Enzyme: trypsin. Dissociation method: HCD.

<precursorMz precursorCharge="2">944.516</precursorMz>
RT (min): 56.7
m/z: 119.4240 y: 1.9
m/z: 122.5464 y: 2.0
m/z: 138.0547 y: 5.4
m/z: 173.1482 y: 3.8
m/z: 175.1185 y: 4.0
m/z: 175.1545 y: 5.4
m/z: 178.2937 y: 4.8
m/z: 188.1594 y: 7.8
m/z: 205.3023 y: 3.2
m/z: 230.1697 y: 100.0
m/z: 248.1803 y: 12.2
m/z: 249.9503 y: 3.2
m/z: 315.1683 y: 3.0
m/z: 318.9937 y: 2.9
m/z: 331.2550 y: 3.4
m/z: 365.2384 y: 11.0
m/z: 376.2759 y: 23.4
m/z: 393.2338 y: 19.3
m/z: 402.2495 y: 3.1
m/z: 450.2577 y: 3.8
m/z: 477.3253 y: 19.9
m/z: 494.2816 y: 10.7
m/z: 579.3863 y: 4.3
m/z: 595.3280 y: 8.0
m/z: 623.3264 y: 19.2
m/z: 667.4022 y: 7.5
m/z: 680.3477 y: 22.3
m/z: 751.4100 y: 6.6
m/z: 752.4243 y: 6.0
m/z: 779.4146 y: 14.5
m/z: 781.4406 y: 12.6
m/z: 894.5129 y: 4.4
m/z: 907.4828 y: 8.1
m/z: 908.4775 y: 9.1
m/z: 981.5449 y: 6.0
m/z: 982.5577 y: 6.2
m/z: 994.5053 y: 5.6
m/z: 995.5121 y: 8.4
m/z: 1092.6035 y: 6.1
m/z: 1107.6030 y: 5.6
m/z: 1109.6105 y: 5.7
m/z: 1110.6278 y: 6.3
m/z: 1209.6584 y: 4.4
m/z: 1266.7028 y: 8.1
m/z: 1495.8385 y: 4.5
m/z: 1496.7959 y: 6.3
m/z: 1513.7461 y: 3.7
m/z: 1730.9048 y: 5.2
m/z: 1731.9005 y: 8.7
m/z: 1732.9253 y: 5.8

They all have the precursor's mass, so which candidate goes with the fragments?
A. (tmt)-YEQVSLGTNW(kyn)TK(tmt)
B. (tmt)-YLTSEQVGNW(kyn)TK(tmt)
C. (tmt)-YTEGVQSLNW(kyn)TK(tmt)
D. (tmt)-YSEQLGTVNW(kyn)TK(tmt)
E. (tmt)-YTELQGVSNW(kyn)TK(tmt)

Choice C, (tmt)-YTEGVQSLNW(kyn)TK(tmt).

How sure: highly likely
Fragment assignments: y1 at 376.2759; y2 at 477.3253; y3 at 667.4022; y4 at 781.4406; y5 at 894.5129; y6 at 981.5449; y7 at 1109.6105; b1 at 393.2338; b2 at 494.2816; b3 at 623.3264; b4 at 680.3477; b5 at 779.4146; b6 at 907.4828; b7 at 994.5053; b8 at 1107.6030; y7-NH3 at 1092.6035; a1 at 365.2384; a3 at 595.3280; internal VQS at 315.1683; whole tag at 230.1697